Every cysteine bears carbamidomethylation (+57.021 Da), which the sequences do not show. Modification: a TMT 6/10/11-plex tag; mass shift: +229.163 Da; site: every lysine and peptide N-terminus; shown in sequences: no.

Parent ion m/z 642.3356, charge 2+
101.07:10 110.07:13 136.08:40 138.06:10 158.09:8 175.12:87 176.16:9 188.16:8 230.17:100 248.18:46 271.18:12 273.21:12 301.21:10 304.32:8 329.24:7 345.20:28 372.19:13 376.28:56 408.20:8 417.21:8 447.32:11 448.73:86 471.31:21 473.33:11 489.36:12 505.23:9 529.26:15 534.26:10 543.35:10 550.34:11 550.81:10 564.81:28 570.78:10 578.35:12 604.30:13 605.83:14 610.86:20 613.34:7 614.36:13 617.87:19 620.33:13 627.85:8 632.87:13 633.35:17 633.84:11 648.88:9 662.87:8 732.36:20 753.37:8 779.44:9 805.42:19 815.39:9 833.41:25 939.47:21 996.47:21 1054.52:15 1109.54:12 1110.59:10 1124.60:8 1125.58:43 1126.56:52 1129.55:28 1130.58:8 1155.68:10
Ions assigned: 101.07 is Imm-Q, 136.08 is Imm-Y, 158.09 is y1-NH3, 175.12 is y1, 230.17 is intact tag, 271.18 is y2-NH3, 345.20 is b1, 505.23 is b2, 604.30 is b3, 732.36 is b4, 779.44 is y6, 815.39 is b5-H2O, 833.41 is b5, 939.47 is y7, 996.47 is b6, 1109.54 is b7
Sequence: DCVQTYIR
Posterior probability: 0.99
Could also be: -
Modified residues: only the fixed ones
Calculated mass: 1282.6543 Da
Share of listed intensity explained: 34%
Cleavages seen: 7 of 7
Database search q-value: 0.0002
Neutral mass: 1282.657 Da

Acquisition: This one is from Rattus norvegicus. Conditions of this sample: material: adenohypophysis; multiplexed conditions: negative control and GnRH (gonadorelin) treated. The proteins were cleaved with trypsin. Note that the data were acquired on Q Exactive HF with HCD fragmentation.